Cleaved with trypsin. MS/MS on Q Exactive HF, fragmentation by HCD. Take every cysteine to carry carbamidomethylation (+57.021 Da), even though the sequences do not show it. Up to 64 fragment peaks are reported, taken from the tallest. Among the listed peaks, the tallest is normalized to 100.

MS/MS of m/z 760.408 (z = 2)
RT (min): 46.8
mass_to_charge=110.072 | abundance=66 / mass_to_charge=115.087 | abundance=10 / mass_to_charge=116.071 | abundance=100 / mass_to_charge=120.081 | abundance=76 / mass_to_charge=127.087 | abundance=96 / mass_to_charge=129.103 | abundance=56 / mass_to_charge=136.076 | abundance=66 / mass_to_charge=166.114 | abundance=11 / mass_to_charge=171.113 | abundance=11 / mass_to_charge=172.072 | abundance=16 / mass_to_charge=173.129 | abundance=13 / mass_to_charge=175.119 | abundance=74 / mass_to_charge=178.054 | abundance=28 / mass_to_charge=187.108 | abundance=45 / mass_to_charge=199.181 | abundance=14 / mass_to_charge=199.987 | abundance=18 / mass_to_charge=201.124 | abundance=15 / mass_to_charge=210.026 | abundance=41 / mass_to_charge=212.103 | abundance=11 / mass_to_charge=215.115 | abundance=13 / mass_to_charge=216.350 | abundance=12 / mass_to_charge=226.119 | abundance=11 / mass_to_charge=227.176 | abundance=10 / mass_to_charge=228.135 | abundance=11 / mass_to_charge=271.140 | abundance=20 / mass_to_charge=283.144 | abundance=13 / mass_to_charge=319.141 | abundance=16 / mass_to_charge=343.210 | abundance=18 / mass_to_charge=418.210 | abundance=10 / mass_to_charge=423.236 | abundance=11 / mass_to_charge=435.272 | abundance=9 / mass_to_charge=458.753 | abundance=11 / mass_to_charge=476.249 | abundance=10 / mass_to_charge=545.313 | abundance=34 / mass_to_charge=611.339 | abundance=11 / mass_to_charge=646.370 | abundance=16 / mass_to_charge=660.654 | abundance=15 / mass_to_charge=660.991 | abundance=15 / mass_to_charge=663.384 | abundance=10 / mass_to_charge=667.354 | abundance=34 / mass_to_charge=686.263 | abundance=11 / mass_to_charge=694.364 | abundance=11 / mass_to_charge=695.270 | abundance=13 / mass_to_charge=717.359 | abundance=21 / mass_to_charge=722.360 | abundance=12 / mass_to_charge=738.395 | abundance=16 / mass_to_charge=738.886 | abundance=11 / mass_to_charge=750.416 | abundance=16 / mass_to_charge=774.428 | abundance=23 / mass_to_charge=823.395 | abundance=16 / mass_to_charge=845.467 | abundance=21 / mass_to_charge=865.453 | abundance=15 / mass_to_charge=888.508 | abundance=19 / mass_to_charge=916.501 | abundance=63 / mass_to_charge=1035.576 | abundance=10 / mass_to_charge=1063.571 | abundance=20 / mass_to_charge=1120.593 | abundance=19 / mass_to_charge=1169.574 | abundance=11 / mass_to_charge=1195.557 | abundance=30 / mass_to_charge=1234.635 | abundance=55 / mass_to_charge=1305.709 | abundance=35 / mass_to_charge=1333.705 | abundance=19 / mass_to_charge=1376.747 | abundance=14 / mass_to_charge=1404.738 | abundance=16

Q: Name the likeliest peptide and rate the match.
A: VRNYIQAAFGNVAP
Confidence: very high, 99%
Could also be: n/a

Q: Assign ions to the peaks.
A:
116.071 → y1
187.108 → y2
646.370 → b5
774.428 → b6
845.467 → b7
423.236 → b7(2+)
916.501 → b8
458.753 → b8(2+)
1063.571 → b9
1120.593 → b10
1234.635 → b11
1333.705 → b12
667.354 → b12(2+)
1404.738 → b13
694.364 → b13-NH3(2+)
888.508 → a8
1035.576 → a9
1305.709 → a12
1376.747 → a13
271.140 → internal QAA
319.141 → internal FGN
418.210 → internal QAAF
476.249 → internal YIQA
120.081 → Imm-F
136.076 → Imm-Y

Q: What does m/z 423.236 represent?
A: The signal at m/z 423.236 is annotated b7(2+): the first 7 residues (VRNYIQA), charge 2+.

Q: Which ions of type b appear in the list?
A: b5, b6, b7, b8, b9, b10, b11, b12 and b13.